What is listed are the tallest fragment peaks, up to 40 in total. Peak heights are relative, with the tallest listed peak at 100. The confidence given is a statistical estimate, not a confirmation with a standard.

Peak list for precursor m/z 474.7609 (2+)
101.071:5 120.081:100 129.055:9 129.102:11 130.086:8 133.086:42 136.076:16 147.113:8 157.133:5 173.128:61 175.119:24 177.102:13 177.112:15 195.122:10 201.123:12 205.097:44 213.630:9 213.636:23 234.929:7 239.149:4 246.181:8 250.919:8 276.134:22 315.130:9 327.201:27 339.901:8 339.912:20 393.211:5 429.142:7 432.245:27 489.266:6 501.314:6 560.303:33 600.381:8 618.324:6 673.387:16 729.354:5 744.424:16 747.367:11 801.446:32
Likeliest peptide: FGAIANEVK (near certain, 99%)
Modifications: none
Monoisotopic mass: 947.5076 Da
Bond coverage: 7 of 8
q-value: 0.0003
From protein: Phenylalanine--tRNA ligase alpha subunit (pheS, Q55187)
Order not shown by the fragments: N6-E7
Fragment annotation:
101.071 5 n/a
120.081 100 immonium F
129.055 9 n/a
129.102 11 y1-H2O
130.086 8 y1-NH3
133.086 42 n/a
136.076 16 n/a
147.113 8 y1
157.133 5 n/a
173.128 61 n/a
175.119 24 n/a
177.102 13 a2
177.112 15 n/a
195.122 10 n/a
201.123 12 n/a
205.097 44 b2
213.630 9 n/a
213.636 23 n/a
234.929 7 n/a
239.149 4 n/a
246.181 8 y2
250.919 8 n/a
276.134 22 b3
315.130 9 ANE internal
327.201 27 n/a
339.901 8 n/a
339.912 20 n/a
393.211 5 n/a
429.142 7 n/a
432.245 27 n/a
489.266 6 y4
501.314 6 n/a
560.303 33 y5
600.381 8 n/a
618.324 6 n/a
673.387 16 y6
729.354 5 n/a
744.424 16 y7
747.367 11 n/a
801.446 32 y8

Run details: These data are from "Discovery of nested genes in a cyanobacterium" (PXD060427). Species sampled: Synechocystis sp. PCC 6803. Experimental condition: strain: PCC 6803 wild type; material: cells; genotype: wild type carrying rhamnose-inducible FLAG-tagged protein plasmid; medium: CD medium, high-density cultivation; time: 24 h after rhamnose induction; extract: anti-FLAG co-immunoprecipitation eluate. Digestion enzyme: trypsin. Note that the instrument was Q Exactive HF. Fragment m/z values are singly charged equivalents where a charge could be assigned, and as recorded otherwise.